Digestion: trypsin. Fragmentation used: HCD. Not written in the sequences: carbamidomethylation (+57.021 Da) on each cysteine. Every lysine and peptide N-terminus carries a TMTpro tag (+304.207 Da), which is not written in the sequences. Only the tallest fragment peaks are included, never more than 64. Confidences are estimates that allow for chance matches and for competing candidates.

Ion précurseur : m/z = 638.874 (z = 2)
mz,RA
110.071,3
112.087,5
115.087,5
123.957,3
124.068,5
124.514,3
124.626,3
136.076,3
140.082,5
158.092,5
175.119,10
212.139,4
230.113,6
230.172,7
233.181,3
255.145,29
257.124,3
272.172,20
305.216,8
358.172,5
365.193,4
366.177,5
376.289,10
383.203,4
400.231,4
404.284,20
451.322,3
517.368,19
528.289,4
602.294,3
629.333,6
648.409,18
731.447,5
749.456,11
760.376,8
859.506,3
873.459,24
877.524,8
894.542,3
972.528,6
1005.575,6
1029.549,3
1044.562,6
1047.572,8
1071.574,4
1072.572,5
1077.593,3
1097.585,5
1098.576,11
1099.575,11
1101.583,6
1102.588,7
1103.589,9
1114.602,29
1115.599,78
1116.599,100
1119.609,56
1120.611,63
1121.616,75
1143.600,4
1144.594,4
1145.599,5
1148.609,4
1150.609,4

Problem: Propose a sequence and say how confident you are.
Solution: VLMTQQPR - 99%

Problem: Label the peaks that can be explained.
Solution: 255.145 is y2-NH3, 873.459 is y7, 404.284 is b1, 272.172 is y2, 517.368 is b2, 648.409 is b3, 749.456 is b4, 175.119 is y1, 376.289 is a1, 760.376 is y6, 305.216 is whole tag, 877.524 is b5, 629.333 is y5, 1005.575 is b6, 158.092 is y1-NH3, 112.087 is imm R-NH3, 358.172 is internal TQQ, 731.447 is b4-H2O, 528.289 is y4, 400.231 is y3, 383.203 is y3-NH3, 859.506 is b5-H2O

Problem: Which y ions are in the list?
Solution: y1, y2, y3, y4, y5, y6 and y7.

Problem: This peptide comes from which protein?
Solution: H/ACA ribonucleoprotein complex subunit 3 (NOP10, Q9NPE3), residues 54 to 61.

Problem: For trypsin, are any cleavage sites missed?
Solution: No missed cleavages.

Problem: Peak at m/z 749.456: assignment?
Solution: The signal at m/z 749.456 is annotated b4: the first 4 residues (VLMT), charge 1+.